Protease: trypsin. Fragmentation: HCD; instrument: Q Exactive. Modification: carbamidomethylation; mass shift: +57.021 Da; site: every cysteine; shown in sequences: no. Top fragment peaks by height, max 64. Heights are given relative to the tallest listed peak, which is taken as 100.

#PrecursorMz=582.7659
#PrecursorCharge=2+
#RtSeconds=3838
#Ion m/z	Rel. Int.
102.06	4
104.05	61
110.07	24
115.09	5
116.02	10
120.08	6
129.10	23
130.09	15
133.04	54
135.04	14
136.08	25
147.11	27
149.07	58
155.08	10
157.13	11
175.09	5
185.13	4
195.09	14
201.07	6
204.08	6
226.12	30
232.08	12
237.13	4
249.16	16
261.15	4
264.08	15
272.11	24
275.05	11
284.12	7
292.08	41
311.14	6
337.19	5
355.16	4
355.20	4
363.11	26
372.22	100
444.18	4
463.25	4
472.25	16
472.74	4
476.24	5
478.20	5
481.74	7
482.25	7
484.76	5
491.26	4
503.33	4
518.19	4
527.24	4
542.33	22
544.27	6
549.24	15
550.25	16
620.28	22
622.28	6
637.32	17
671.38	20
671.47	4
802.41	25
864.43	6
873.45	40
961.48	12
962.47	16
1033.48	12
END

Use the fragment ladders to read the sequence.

The 2+ precursor at m/z 582.7659 corresponds to a neutral mass of 1163.517 Da.

y-ion ladder, read starting at the C-terminus, from H2O plus a proton (19.018):
y1 147.11: +128.09 = K
y3 372.22: +225.11 = a mass that would fit P + Q
y5 542.33: +170.11 = a mass that would fit A + V, or G + L/I
y6 671.38: +129.05 = E
y7 802.41: +131.03 = M
y8 873.45: +71.04 = A
y9 1033.48: +160.03 = C(+57.02)
Step from the final y ion to the whole peptide (MH+): 131.04 = M

Reading from the N-terminal end, the b series starts at a proton (1.007):
b2 292.08: +291.07 = a mass that would fit C(+57.02) + M
b3 363.11: +71.03 = A

That gives MCAME{170.11}{225.11}K; these steps do not settle the rest.

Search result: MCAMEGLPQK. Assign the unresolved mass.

Gap 170.11 -> GL (170.106)
Gap 225.11 -> PQ (225.111)
Calculated mass 1163.514 Da; observed 1163.517 Da.

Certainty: high
Peaks accounted for: y3 at 372.22, immonium M at 104.05, immonium C(cam) at 133.04, b2 at 292.08, y8 at 873.45, int(PQ) at 226.12, y1 at 147.11, b3 at 363.11, y7 at 802.41, y1-H2O at 129.10, y5 at 542.33, y6 at 671.38, a2 at 264.08, y1-NH3 at 130.09, int(CA) at 232.08, y9 at 1033.48, int(CA-CO) at 204.08, y3-NH3 at 355.20, immonium E at 102.06